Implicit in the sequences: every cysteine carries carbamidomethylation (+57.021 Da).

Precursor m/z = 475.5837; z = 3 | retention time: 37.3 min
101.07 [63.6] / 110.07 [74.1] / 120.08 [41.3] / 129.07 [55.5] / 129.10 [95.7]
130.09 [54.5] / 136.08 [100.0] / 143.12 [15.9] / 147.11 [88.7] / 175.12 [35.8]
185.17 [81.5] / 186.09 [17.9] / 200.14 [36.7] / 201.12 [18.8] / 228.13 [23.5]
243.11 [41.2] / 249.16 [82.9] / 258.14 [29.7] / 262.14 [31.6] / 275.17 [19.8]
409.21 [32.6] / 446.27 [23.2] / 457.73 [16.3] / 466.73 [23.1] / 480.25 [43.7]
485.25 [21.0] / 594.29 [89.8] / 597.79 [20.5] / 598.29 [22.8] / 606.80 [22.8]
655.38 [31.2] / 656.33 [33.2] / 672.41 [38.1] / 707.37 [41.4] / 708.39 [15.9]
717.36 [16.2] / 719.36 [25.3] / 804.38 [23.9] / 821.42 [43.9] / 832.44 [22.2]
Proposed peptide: LVENHLDSEIQK
Confidence: almost certain
Close rivals: nothing close
Modifications: none
Mass error: -1.0 ppm
Matched intensity: 46%
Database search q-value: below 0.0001
Protein match: Thioredoxin domain-containing protein 9 (Txndc9, Q9CQ79)
Location: 24-35
Observed mass: 1423.729 Da
Residues the ladder does not order: E3-N4, S8-I10
Ions assigned:
101.07 → immonium Q
110.07 → immonium H
129.10 → y(1)-H2O
130.09 → y(1)-NH3
147.11 → y(1)
185.17 → a(2)
258.14 → y(2)-NH3
275.17 → y(2)
485.25 → y(8)^2
597.79 → y(10)-H2O^2
598.29 → y(10)-NH3^2
606.80 → y(10)^2
656.33 → y(11)^2
719.36 → y(6)
804.38 → b(7)-NH3
821.42 → b(7)
832.44 → y(7)
Likely interfering peptide: GANINAFDK, charge 2, m/z 475.24; its peaks: b(2) 129.07, b(3) 243.11, y(2) 262.14, y(3) 409.21, y(4) 480.25, y(5) 594.29, y(6) 707.37

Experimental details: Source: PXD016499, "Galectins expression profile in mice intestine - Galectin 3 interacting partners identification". Species sampled: Mus musculus. Conditions of this sample: strain: C57BL/6; material: jejunum enterocytes. Proteolysis was carried out with trypsin. For these spectra the fragmentation method was HCD.